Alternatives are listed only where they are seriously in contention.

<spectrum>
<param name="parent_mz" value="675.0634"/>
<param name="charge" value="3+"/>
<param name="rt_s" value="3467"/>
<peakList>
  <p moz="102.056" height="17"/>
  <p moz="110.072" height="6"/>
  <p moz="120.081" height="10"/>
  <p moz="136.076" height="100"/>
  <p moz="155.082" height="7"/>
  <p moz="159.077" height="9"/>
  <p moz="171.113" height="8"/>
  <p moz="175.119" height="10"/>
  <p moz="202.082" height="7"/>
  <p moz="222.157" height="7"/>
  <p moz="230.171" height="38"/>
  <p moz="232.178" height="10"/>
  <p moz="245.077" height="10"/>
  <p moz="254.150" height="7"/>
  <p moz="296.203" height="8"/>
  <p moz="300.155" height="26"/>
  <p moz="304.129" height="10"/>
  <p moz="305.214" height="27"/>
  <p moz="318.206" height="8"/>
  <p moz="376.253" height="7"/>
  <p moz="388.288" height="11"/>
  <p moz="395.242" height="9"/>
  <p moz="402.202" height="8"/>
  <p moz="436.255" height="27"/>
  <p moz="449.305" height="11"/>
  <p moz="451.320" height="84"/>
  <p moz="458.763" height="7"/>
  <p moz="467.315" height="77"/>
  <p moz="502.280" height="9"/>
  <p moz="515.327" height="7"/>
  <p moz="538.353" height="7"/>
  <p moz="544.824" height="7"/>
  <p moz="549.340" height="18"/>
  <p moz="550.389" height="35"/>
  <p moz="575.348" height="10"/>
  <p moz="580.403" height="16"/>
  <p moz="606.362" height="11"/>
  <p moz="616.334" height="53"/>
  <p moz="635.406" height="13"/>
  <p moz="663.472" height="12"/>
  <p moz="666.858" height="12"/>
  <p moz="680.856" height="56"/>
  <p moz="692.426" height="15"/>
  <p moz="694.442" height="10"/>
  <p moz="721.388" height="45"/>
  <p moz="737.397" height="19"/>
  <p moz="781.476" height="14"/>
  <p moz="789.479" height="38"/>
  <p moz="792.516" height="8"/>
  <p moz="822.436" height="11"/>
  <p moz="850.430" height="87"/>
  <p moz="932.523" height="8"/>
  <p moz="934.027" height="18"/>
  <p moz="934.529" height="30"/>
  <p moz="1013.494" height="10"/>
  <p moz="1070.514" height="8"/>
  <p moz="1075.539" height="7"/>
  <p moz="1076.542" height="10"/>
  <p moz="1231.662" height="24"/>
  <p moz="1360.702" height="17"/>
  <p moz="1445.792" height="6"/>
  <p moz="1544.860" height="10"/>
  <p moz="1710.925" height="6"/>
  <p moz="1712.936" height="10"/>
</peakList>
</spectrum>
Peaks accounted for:
* 451.320 = y1
* 680.856 = b10++
* 616.334 = b9++
* 550.389 = y2
* 305.214 = intact tag
* 1231.662 = b9
* 737.397 = b11++
* 102.056 = E immonium
* 1360.702 = b10
* 663.472 = y3
* 502.280 = b7++
* 792.516 = y4
* 376.253 = b1
* 458.763 = b6++
* 515.327 = b2-NH3
Peptide call: [+304.2071]-ARPSAESLDELVK[+304.2071], probability 99%
Chemical formula: C76[13C]14H153N19[15N]4O28
Monoisotopic mass: 2022.1607 Da
Share of listed intensity explained: 31%
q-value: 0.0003

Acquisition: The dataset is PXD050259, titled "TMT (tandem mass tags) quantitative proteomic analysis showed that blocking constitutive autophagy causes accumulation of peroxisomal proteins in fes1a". Sample from Arabidopsis thaliana. The sample: material: seedlings; medium: MS solid medium. Enzymatic digestion was performed using trypsin. Instrument used: Q Exactive HF. Fragmentation used: HCD.